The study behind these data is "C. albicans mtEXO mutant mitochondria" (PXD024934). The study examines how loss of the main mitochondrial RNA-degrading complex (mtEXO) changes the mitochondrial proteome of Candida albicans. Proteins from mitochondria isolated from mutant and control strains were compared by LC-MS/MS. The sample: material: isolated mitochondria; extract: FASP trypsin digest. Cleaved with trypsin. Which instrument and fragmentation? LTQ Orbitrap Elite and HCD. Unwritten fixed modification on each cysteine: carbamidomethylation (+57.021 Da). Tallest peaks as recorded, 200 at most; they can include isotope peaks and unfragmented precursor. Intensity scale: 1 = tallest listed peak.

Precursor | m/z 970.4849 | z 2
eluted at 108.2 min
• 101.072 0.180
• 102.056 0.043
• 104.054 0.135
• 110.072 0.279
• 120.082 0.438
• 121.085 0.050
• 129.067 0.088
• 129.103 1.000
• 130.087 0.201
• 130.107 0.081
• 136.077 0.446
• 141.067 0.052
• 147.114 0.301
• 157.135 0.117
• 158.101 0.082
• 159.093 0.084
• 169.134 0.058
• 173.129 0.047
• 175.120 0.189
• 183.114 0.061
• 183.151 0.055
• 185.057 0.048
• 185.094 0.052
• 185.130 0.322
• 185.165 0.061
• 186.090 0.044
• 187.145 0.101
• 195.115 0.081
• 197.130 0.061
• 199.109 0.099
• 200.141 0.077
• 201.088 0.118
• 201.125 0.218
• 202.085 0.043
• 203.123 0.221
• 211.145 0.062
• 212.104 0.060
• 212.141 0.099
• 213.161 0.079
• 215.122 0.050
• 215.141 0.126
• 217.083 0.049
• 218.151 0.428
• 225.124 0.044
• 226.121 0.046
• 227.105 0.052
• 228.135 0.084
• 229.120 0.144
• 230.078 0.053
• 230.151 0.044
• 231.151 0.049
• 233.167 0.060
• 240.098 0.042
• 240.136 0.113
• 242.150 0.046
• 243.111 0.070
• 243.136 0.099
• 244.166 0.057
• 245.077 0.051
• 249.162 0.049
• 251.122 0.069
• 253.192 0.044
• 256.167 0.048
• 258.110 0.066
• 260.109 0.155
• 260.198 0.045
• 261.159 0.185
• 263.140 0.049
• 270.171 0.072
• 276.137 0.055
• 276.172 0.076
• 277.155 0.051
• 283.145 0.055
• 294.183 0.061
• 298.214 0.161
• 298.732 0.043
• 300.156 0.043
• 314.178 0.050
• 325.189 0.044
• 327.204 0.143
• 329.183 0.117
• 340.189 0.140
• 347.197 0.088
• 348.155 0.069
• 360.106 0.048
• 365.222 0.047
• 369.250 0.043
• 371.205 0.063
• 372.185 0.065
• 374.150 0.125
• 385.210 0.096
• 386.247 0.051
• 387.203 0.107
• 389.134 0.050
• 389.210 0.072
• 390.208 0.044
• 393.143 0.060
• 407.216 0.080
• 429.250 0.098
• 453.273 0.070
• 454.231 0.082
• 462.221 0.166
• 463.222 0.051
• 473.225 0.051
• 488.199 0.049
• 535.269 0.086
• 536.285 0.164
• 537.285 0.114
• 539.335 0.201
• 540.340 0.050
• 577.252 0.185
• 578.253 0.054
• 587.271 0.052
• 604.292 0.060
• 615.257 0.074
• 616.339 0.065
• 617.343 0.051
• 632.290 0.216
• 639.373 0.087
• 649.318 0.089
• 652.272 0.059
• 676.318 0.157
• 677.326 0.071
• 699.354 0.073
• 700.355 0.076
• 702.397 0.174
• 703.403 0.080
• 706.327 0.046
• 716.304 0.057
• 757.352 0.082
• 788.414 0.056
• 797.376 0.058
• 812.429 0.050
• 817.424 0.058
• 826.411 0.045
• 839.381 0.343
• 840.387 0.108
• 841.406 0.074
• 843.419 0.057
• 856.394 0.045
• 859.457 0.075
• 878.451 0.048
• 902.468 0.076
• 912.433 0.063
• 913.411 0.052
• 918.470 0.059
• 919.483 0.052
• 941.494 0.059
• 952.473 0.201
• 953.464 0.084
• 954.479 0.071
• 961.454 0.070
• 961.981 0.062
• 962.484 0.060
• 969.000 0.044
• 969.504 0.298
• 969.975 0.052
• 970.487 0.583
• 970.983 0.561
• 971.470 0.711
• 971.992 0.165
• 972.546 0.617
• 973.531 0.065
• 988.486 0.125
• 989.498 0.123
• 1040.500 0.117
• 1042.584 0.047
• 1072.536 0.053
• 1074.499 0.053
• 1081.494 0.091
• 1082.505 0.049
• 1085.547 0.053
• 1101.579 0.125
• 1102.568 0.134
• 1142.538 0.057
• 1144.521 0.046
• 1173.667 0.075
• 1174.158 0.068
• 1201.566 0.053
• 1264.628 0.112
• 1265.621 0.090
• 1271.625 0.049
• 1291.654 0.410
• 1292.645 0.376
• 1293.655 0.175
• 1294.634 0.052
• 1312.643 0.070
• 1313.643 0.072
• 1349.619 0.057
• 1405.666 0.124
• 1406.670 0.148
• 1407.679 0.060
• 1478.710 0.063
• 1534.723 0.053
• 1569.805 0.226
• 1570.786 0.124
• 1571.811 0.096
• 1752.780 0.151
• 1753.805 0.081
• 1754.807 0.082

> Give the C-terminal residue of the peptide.
Lysine (K).

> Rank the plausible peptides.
{"KFMQNPLEIYVDDEAK": 0.99}

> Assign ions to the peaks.
101.072 Imm-Q | 102.056 Imm-E | 104.054 Imm-M | 120.082 Imm-F | 121.085 Imm-F 13C | 129.103 y1-H2O | 130.087 y1-NH3 | 130.107 y1-H2O 13C | 136.077 Imm-Y | 147.114 y1 | 200.141 y2-H2O | 201.125 y2-NH3 | 218.151 y2 | 276.172 b2 | 325.189 int. NPL | 329.183 y3-H2O | 340.189 int. PLE | 347.197 y3 | 360.106 int. DDE | 374.150 int. MQN | 389.210 b3-H2O | 407.216 b3 | 453.273 int. PLEI | 454.231 int. NPLE | 462.221 y4 | 463.222 y4 13C | 535.269 b4 | 577.252 y5 | 578.253 y5 13C | 616.339 int. PLEIY | 617.343 int. PLEIY 13C | 632.290 b5-NH3 | 649.318 b5 | 676.318 y6 | 677.326 y6 13C | 797.376 b13++ | 839.381 y7 | 840.387 y7 13C | 859.457 b7 | 952.473 y8 | 961.454 precursor-H2O++ | 961.981 precursor-NH3++ | 962.484 precursor-NH3++ 13C | 970.487 precursor++ | 970.983 precursor++ 13C | 988.486 b8 | 989.498 b8 13C | 1081.494 y9 | 1082.505 y9 13C | 1101.579 b9 | 1264.628 b10 | 1265.621 b10 13C | 1291.654 y11 | 1405.666 y12 | 1406.670 y12 13C | 1407.679 y12 13C2 | 1478.710 b12

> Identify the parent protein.
ATP-dependent RNA helicase SUB2 (SUB2, A0A1D8PKZ3), residues 247 to 262.

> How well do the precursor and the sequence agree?
With a calculated m/z of 970.4771, the error comes to +8.0 ppm.

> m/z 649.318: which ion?
Peak m/z 649.318 -> b5: the first 5 residues (KFMQN), charge 1+.

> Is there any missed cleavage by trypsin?
Yes; the enzyme missed 1, after K1.